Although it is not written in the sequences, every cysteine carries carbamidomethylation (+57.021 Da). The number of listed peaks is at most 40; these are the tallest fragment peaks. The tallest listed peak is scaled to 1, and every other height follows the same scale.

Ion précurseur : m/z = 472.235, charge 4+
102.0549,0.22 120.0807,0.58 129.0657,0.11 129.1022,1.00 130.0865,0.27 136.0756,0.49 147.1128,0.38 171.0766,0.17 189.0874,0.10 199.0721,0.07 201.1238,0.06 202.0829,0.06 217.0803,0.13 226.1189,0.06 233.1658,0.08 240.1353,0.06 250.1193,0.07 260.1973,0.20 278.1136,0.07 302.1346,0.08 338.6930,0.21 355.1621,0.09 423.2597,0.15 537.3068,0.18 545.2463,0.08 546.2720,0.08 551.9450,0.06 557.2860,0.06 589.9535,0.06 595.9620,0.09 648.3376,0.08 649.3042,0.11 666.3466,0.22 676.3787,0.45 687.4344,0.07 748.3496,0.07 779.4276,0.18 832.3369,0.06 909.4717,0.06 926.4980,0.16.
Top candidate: TDNKDEEKFIENYLK
Confidence in the match: firm
PTMs: none | Theoretical neutral mass: 1884.9105 Da | Explained intensity: 71% | Cleavages seen: 9 of 14 | Taxon: Saccharomyces cerevisiae | Neutral mass: 1884.911 Da
Interpreted peaks:
y1-H2O: 129.1022
F immonium: 120.0807
Y immonium: 136.0756
y1: 147.1128
y1-NH3: 130.0865
y5: 666.3466
E immonium: 102.0549
y2: 260.1973
y6: 779.4276
y4: 537.3068
y7: 926.4980
y3: 423.2597
b2: 217.0803
a2: 189.0874
y5-H2O: 648.3376
b9-H2O^2: 545.2463
int. NY-CO: 250.1193
b2-H2O: 199.0721
int. NY: 278.1136
y7-NH3: 909.4717
y13^3: 557.2860
b7: 832.3369

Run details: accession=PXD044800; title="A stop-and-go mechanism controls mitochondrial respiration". The sample was obtained from Saccharomyces cerevisiae. Sample conditions: material: mitochondria. Proteins were proteolysed with trypsin. MS/MS acquired on Orbitrap Exploris 480.